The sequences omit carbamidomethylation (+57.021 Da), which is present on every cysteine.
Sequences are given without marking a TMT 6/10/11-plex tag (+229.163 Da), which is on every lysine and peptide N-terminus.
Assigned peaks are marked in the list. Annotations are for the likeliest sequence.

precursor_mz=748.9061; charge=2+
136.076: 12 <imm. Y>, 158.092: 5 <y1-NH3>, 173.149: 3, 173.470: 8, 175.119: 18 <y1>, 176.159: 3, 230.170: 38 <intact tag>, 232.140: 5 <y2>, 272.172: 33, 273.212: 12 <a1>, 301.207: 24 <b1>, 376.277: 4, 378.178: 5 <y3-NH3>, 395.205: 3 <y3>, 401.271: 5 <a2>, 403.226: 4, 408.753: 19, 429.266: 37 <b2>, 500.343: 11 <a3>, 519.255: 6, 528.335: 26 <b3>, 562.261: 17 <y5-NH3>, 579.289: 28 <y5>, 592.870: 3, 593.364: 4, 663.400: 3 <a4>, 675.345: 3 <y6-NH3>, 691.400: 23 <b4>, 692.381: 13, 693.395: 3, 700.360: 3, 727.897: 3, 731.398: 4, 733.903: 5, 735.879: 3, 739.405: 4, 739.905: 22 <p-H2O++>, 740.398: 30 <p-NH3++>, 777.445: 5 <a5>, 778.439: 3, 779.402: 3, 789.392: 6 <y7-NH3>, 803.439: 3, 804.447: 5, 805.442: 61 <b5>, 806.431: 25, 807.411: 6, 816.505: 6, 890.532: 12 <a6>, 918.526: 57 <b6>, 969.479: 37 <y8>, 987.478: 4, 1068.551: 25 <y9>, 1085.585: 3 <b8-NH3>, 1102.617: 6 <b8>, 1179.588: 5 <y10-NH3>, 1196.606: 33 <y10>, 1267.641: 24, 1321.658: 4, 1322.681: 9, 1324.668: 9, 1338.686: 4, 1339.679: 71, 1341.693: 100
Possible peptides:
1) AQVYNLPSYGR (confidence 99%)
Mods: only the fixed ones | Matched intensity: 59% | Backbone bonds with an ion: 9 of 10 | Stretches of unproven order: P7-S8

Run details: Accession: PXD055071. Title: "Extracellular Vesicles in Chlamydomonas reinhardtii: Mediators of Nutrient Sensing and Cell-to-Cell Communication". The sample was prepared from Chlamydomonas reinhardtii. Sample conditions: material: extracellular vesicles from culture medium. The proteins had been digested by trypsin. The mass spectrometer used was Orbitrap Fusion, with HCD as the fragmentation method.